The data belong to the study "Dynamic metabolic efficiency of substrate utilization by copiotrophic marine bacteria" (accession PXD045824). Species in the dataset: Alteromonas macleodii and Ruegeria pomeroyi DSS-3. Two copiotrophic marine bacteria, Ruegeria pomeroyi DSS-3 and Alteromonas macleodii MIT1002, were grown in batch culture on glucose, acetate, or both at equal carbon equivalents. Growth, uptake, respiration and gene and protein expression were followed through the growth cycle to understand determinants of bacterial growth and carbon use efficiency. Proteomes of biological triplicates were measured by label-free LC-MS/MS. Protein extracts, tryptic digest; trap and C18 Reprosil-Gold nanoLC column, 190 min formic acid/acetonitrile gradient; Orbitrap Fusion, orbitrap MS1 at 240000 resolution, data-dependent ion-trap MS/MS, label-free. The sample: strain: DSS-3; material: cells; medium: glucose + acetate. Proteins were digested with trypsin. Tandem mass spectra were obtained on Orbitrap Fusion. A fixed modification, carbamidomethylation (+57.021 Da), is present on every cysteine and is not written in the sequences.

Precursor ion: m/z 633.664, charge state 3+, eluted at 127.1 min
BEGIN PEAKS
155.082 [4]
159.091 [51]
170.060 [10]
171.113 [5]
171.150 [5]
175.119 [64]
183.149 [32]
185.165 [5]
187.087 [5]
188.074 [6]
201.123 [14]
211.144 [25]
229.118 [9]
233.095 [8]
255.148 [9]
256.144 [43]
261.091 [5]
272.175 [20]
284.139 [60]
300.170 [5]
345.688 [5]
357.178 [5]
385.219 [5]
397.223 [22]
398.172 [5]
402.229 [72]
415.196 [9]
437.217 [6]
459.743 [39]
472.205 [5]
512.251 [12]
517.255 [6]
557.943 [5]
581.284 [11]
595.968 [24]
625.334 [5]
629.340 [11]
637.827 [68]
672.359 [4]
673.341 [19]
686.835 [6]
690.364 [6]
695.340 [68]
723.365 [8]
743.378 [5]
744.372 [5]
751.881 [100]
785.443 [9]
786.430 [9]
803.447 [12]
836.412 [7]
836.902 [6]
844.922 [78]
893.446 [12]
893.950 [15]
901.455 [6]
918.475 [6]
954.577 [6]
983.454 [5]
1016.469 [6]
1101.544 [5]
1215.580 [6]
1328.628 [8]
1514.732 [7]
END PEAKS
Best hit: LPWLDLQDDLPRFDR
Match confidence: secure, 99%
Mods: none; Calculated monoisotopic mass: 1897.9686 Da; Explained intensity: 86%; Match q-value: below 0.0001; From protein: CENP-V/GFA domain-containing protein (SPO2933, Q5LPB5); Residues: 112-126; Organism: Ruegeria pomeroyi
Labelled peaks:
y1	175.119
y3	437.217
y5	690.364
y5++	345.688
y6	803.447
y6++	402.229
y7	918.475
y7++	459.743
y8++	517.255
y9++	581.284
y10++	637.827
y11++	695.340
y12++	751.881
y13++	844.922
y14++	893.446
y14+++	595.968
b2	211.144
b3	397.223
b5	625.334
y5-H2O	672.359
y5-NH3	673.341
y6-H2O	785.443
y6-NH3	786.430
y7-NH3	901.455
y8-NH3	1016.469
y13-NH3++	836.412
a2	183.149
internal LD-CO	201.123
internal LD	229.118
internal PW-CO	256.144
internal WL-CO	272.175
internal PW	284.139
internal WL	300.170
internal DLQ	357.178
internal WLD	415.196
internal DLQD	472.205
internal PWLD	512.251
imm W	159.091
y14++ 13C	893.950